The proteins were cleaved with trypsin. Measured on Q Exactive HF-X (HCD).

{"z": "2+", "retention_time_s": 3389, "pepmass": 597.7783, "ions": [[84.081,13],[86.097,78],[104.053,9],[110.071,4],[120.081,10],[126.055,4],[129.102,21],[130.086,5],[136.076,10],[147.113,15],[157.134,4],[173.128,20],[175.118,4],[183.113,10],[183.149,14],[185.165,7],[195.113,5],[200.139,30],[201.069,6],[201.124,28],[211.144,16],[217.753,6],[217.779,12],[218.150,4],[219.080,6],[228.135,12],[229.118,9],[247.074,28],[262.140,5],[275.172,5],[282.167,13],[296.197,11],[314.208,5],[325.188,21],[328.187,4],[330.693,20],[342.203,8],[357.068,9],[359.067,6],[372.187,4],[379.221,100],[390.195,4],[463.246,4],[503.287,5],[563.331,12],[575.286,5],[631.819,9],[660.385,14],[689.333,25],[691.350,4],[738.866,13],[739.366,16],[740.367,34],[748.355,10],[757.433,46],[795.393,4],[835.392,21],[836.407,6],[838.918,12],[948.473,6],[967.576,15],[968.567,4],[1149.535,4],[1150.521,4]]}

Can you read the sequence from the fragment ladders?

With m/z 597.7783 and charge 2+, the precursor has a neutral mass of 1193.542 Da.

y ladder, read from the C-terminal end, beginning with water plus a proton (19.018):
y1 147.113: +128.095 = K
y2 262.140: +115.027 = D
y3 390.195: +128.055 = Q
y4 503.287: +113.092 = L/I
y6 691.350: +188.063 = a gap consistent with G + M, or S + T
y7 748.355: +57.005 = G
y8 835.392: +87.037 = S
y9 948.473: +113.081 = L/I
Last y -> MH+ (whole peptide): 246.08 = a gap consistent with D + M

What the steps support is [246.08]LSG[188.063]LQDK; they leave the rest open. Mass does not tell L from I, so L stands for either.

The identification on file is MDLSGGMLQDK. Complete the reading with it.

- MD: calculated 246.067, observed 246.08
- GM: calculated 188.062, observed 188.063
Total: 1193.542 Da calculated, 1193.542 Da from the precursor.

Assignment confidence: almost certain, 99%
Peak labels: 147.113 -> y1, 262.140 -> y2, 390.195 -> y3, 503.287 -> y4, 691.350 -> y6, 748.355 -> y7, 835.392 -> y8, 948.473 -> y9, 247.074 -> b2, 129.102 -> y1-H2O, 130.086 -> y1-NH3, 372.187 -> y3-H2O, 219.080 -> a2, 84.081 -> imm. K-NH3, 86.097 -> imm. L/I, 104.053 -> imm. M
Likely also present: NLPLPPPPPPR, charge 2, m/z 597.85; its peaks: 175.118 -> y1, 228.135 -> b2, 325.188 -> b3, 563.331 -> y5, 660.385 -> y6, 757.433 -> y7, 967.576 -> y9